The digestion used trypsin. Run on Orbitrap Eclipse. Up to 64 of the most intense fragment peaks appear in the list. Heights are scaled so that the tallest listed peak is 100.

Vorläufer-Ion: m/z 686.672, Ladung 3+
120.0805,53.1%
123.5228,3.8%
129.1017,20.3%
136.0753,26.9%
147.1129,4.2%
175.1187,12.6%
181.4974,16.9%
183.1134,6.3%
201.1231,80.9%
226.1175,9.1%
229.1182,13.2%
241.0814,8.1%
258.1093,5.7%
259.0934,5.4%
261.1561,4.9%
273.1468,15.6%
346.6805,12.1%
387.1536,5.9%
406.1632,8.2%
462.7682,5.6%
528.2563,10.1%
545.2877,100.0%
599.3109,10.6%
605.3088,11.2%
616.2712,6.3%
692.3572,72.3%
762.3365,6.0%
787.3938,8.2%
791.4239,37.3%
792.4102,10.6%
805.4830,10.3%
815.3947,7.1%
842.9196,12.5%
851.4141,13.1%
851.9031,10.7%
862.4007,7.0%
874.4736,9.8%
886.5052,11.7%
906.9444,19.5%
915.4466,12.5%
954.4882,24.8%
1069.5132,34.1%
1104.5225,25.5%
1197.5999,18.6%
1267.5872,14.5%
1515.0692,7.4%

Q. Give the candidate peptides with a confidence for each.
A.
1. DLQEEFVKDYVFPC(+57.02)LR [99%]

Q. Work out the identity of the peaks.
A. {"y4": 545.2877, "a2": 201.1231, "y5": 692.3572, "immonium F": 120.0805, "y6": 791.4239, "y8": 1069.5132, "immonium Y": 136.0753, "b9": 1104.5225, "y7": 954.4882, "y14-NH3++": 906.9444, "y9": 1197.5999, "y4++": 273.1468, "b10": 1267.5872, "b2": 229.1182, "y13++": 851.4141, "y1": 175.1187, "y14++": 915.4466, "y5++": 346.6805, "y9++": 599.3109, "y4-NH3": 528.2563, "internal EEF": 406.1632, "internal EE-H2O": 241.0814, "b6": 762.3365, "internal QEE": 387.1536, "internal QE": 258.1093, "internal EE": 259.0934}

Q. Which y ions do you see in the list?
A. y1, y4, y5, y6, y7, y8, y9, y13 and y14.

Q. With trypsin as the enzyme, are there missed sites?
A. 1, after K8.